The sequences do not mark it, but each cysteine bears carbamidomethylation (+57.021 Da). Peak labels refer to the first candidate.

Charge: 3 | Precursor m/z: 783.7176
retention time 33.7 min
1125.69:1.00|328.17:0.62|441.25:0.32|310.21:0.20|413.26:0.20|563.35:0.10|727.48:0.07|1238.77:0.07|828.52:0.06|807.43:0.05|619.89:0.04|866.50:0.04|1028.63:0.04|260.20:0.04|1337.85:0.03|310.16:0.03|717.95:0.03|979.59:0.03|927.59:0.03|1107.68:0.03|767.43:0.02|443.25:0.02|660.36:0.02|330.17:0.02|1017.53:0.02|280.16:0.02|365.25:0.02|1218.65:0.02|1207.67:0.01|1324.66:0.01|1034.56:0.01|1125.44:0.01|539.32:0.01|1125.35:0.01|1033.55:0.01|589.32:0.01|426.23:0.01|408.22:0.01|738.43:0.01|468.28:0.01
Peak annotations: [(260.20, "y2 +LK"), (589.32, "y5 +VDD"), (660.36, "y6 +A"), (807.43, "y7 +F"), (1034.56, "y9 +NI"), (1218.65, "y11 +PS"), (426.23, "b5"), (539.32, "b6 +I"), (1017.53, "y9-NH3"), (408.22, "b5-H2O")]
Candidate: AGPSLIVAM[+15.9949]CDPSNIFAVDDLK
How sure: 90%
Theoretical neutral mass: 2348.1392 Da
Intensity explained: 6%
Bonds covered: 8 of 21
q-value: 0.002
Protein: Type IV pilus assembly ATPase PilB (pilB, Q1D098)
Protein positions: 93-114
Neutral mass: 2348.131 Da
Likely co-fragmented peptide: MPVIPTVTPTGLVLK, 2+, precursor 783.47. Ions: b3 328.17, b4 441.25, y7 727.48, y8 828.52, y12 1238.77, y13 1337.85

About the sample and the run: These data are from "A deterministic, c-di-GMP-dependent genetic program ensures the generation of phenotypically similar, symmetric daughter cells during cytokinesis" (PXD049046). Sample from Myxococcus xanthus. Recorded for this sample: material: cells; treatment: biotin 100 µM and cephalexin 35 µg/ml; time: 4 h; medium: 1% CTT liquid medium; extract: streptavidin enrichment of biotinylated proteins, on-bead tryptic digest. For digestion, trypsin was used. Recorded with HCD fragmentation (instrument: Orbitrap Exploris 480).